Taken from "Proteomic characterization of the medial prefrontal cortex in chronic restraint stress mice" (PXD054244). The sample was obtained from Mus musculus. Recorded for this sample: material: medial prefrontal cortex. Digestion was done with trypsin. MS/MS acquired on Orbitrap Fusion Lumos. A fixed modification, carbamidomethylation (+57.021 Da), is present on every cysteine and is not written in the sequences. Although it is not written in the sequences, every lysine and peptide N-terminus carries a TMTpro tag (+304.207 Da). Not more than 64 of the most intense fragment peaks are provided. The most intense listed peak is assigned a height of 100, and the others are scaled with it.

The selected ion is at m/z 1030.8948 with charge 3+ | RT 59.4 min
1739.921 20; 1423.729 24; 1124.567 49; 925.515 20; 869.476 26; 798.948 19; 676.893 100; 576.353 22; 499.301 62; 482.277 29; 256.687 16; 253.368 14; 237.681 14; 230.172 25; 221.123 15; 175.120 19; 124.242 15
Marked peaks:
mz,ion
676.893,b(7)(2+)
499.301,y(4)
1124.567,y(8)
482.277,y(4)-NH3
869.476,b(11)-NH3(2+)
1423.729,y(11)
576.353,b(5)(2+)
925.515,b(12)-H2O(2+)
175.120,y(1)
798.948,b(9)(2+)
Suggested sequence: GKELDSNPFASLVFYWEPLNR
Match confidence: good, 90%
Not ruled out: none
Error: +5.0 ppm
Explained intensity: 76%
Protein: Pyridoxine-5'-phosphate oxidase (Pnpo, Q91XF0)
Protein positions: 118-138
Species: Mus musculus
Order not shown by the fragments: G1-D5, S6-N7, P8-F9, S11-V13, F14-E17, P18-N20